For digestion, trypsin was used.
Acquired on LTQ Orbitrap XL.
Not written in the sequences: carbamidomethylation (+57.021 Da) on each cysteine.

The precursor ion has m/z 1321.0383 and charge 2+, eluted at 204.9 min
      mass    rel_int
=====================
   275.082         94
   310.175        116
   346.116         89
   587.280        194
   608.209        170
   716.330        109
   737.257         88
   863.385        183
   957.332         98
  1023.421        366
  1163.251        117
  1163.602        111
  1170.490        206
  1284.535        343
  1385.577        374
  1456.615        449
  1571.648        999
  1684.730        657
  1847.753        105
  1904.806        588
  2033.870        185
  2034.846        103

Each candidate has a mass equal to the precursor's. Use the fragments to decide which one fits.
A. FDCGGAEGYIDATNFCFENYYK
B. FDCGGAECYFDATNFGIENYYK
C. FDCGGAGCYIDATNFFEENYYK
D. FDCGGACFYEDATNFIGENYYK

A; FDCGGAEGYIDATNFCFENYYK. The matched b and y ions number 16 for A, 7 for B, 5 for C and 5 for D.

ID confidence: firm, 99%
Interpreted peaks:
1571.648 y12
1684.730 y13
1904.806 y15
1456.615 y11
1385.577 y10
1023.421 y7
1284.535 y9
1170.490 y8
587.280 y4
2033.870 y16
863.385 y6
608.209 b6
310.175 y2
716.330 y5
957.332 b9
275.082 internal-CGG
346.116 internal-CGGA
737.257 b7